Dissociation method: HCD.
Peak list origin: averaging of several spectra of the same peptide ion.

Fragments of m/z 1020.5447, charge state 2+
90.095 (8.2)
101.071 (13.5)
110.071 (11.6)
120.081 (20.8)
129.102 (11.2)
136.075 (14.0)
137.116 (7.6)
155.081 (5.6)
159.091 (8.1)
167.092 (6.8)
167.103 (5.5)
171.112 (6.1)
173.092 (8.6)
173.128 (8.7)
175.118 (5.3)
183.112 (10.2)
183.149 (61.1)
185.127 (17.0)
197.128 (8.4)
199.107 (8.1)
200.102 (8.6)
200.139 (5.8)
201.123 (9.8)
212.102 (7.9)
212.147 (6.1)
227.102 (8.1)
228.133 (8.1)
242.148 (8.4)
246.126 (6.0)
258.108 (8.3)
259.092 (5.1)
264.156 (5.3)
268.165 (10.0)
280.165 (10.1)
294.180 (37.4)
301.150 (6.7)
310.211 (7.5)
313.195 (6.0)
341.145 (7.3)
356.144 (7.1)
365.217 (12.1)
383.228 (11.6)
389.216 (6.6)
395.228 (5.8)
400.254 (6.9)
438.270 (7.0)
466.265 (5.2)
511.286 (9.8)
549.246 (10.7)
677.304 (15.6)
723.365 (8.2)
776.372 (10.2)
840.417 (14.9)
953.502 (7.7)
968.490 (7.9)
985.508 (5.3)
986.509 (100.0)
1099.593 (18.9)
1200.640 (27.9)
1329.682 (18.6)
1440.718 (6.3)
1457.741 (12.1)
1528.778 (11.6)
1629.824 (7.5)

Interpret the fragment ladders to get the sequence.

Since the precursor at m/z 1020.5447 has charge 2+, its neutral mass is 2039.075 Da.

The y-ion series, read from the C-terminus, with a start of 19.018 (water plus a proton):
y1 185.127: +166.109 = R(+10.01)
y2 242.148: +57.021 = G
y3 389.216: +147.068 = F
y 549.246: +160.030 = a gap that may be C + G (this step gives no order)
y 677.304: +128.058 = Q
y 776.372: +99.068 = V
y 986.509: +210.137 = a gap that may be L/I + P (this step gives no order)
y 1099.593: +113.084 = L/I
y 1200.640: +101.047 = T
y 1329.682: +129.042 = E
y 1457.741: +128.059 = Q
y 1528.778: +71.037 = A
y 1629.824: +101.046 = T
From the last y ion to the intact peptide (MH+): 410.26 = a stretch that the mass alone does not identify

These steps get as far as <gap 410.26>TAQETL<gap 210.137>VQ<gap 160.030>FGR[Label:13C(6)15N(4)], leaving the gaps open. Any L could be I.

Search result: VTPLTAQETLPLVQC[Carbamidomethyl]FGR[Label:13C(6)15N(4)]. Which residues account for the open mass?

VTPL accounts for the 410.26 gap (calc. 410.253).
PL accounts for the 210.137 gap (calc. 210.137).
C[Carbamidomethyl] accounts for the 160.030 gap (calc. 160.031).
Calculated mass 2039.075 Da; observed 2039.075 Da.

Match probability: 99%
Peak annotations:
- imm Q, 101.07
- imm F, 120.08
- int TA-18, 155.08
- int TP-28, 171.11
- int TA, 173.09
- a2, 173.13
- b2-18, 183.11
- y1, 185.13
- int TP, 199.11
- int AQ, 200.10
- int VQ-28, 200.14
- b2, 201.12
- int VQ, 228.13
- y2, 242.15
- int QE, 258.11
- b3-18, 280.17
- int TAQ, 301.15
- int PLV, 310.21
- int PLTA, 383.23
- y3, 389.22
- int PLVQ, 438.27
- int PLTAQ, 511.29
- y4, 549.25
- y5, 677.30
- y6, 776.37
- y8, 986.51
- y9, 1099.59
- y10, 1200.64
- y11, 1329.68
- y12-17, 1440.72
- y12, 1457.74
- y13, 1528.78
- y14, 1629.82